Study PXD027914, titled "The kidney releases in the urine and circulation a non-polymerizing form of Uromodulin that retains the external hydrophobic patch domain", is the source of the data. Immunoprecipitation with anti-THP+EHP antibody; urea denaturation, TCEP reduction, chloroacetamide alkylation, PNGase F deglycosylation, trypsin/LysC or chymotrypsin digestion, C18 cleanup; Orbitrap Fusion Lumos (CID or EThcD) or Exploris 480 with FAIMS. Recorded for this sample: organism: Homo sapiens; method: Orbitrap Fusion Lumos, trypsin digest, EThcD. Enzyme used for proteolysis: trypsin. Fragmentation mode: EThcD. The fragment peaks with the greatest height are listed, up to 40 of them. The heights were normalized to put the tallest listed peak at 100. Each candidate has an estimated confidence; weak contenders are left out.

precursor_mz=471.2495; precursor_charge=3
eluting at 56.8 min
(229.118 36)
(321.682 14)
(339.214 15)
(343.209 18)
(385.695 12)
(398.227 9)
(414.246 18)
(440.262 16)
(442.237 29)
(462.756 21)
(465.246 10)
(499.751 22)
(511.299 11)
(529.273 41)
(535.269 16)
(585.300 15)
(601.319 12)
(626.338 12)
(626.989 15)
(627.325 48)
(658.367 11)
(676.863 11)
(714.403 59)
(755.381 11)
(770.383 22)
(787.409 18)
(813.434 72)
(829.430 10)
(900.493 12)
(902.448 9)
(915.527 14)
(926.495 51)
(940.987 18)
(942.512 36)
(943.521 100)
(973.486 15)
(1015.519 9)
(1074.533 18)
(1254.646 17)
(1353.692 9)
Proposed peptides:
1. ALHTAFELDAPAR 99%
PTMs: none | Chemical formula: C63H98N18O19 | Calculated monoisotopic mass: 1410.7256 Da | Error: +0.8 ppm | Share of listed intensity explained: 46% | Cleavages seen: 9 of 12 | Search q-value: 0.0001
Identified fragments: internal-LD = 229.118 | y6++ = 321.682 | c3 = 339.214 | y3 = 343.209 | b7++ = 385.695 | z4 = 398.227 | y4 = 414.246 | c4 = 440.262 | b8++ = 442.237 | precursor-H2O+++ = 465.246 | b9++ = 499.751 | c5 = 511.299 | y5 = 529.273 | b10++ = 535.269 | z6 = 626.338 | c6 = 658.367 | z7 = 755.381 | b7 = 770.383 | c7 = 787.409 | c8 = 900.493 | z8 = 902.448 | z9 = 973.486 | c9 = 1015.519 | z10 = 1074.533 | c12 = 1254.646